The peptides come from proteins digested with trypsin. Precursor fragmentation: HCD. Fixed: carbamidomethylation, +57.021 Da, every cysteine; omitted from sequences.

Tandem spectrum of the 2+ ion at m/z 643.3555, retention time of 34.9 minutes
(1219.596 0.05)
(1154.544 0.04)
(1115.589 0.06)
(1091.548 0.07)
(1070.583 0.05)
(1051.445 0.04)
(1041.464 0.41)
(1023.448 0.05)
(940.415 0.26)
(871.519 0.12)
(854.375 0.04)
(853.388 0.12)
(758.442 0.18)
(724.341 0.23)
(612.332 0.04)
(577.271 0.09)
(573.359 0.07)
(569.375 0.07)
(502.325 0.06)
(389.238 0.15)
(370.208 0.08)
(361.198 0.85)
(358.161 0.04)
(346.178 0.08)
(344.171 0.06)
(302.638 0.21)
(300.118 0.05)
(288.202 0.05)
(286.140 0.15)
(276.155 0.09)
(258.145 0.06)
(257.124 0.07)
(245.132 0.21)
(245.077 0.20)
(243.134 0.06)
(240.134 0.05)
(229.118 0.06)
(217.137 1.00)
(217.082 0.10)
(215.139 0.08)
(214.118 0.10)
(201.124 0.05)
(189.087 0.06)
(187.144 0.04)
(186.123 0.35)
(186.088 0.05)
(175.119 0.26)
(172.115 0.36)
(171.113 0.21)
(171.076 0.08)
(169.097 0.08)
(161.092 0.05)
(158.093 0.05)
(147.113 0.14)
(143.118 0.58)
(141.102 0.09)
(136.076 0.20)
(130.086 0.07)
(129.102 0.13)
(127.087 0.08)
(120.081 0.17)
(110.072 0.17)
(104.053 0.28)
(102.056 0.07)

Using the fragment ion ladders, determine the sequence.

The precursor's neutral mass is 1284.696 Da, given m/z 643.3555 and charge 2+.

Take water plus a proton (19.018) as the start and read the y series from the C-terminus:
y1 147.113: +128.095 = K
y2 276.155: +129.042 = E
y3 389.238: +113.083 = L/I
y4 502.325: +113.087 = L/I
y5 573.359: +71.034 = A
y7 758.442: +185.083 = a gap (could be A + N, or G + Q, in either order)
y8 871.519: +113.077 = L/I
y10 1115.589: +244.070 = a gap (could be D + E, or M(+15.99) + P, in either order)
From the final y ion to the whole peptide (MH+): 170.11 = a gap (could be A + V, or G + L/I, in either order)

Stepping through the b ions from the N-terminus, beginning from a proton (1.007):
b2 171.113: +170.106 = a gap (could be A + V, or G + L/I, in either order)
b3 286.140: +115.027 = D

The complement of y 871.519 lies 129.05 from b 286.140: E

Reading, N- to C-terminus: [gap 170.106]DEL[gap 185.083]ALLEK (unresolved stretches are given as masses). L = Leu or Ile.

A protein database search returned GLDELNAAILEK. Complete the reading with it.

170.106 = GL (calculated 170.106)
185.083 = NA (calculated 185.080)
Whole peptide: calculated 1284.693 Da, measured 1284.696.

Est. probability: 0.99
Annotated peaks: 102.056 [imm(E)] | 129.102 [y1-H2O+] | 130.086 [y1-NH3+] | 143.118 [a2+] | 147.113 [y1+] | 171.113 [b2+] | 257.124 [int. NAA] | 258.145 [a3+] | 276.155 [y2+] | 286.140 [b3+] | 358.161 [int. LDE] | 370.208 [int. LNAA] | 389.238 [y3+] | 502.325 [y4+] | 573.359 [y5+] | 758.442 [y7+] | 871.519 [y8+] | 1115.589 [y10+]